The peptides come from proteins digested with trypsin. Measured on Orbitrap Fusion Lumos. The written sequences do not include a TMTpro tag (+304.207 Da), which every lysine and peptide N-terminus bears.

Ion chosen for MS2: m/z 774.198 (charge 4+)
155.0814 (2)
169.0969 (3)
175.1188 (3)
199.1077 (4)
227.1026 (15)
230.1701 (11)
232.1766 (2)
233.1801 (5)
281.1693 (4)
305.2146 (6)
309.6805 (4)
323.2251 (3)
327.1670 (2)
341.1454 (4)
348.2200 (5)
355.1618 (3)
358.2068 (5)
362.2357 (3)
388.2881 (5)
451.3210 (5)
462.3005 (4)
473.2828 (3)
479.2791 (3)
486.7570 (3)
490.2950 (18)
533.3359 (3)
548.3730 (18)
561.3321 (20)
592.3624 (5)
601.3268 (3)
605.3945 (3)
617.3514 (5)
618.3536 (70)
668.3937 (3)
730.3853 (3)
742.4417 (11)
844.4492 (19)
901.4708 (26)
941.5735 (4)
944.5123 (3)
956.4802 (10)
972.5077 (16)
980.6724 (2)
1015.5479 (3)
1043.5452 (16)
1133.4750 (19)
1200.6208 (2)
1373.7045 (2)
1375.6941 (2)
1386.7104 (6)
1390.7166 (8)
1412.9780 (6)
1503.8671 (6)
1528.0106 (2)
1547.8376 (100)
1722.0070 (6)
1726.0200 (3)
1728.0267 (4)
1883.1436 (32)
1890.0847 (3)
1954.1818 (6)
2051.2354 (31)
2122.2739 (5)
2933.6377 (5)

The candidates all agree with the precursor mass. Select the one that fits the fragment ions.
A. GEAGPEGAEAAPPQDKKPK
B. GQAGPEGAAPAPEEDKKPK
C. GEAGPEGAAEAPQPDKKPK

B fits best. b and y ion matches: 6 for A, 17 for B and 6 for C.

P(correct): 99%
Labelled peaks:
155.0814,internal GP
169.0969,internal AP
199.1077,internal PE-CO
227.1026,internal PE
305.2146,tag ion
341.1454,internal GPEG
355.1618,internal AGPE
362.2357,b(1)
451.3210,y(1)
462.3005,a(2)
490.2950,b(2)
533.3359,a(3)
548.3730,y(2)
561.3321,b(3)
601.3268,b(4)-NH3
618.3536,b(4)
844.4492,b(6)
901.4708,b(7)
944.5123,a(8)
972.5077,b(8)
980.6724,y(3)
1015.5479,a(9)
1043.5452,b(9)
1412.9780,y(4)
1528.0106,y(5)
1883.1436,y(8)
1954.1818,y(9)
2051.2354,y(10)
2122.2739,y(11)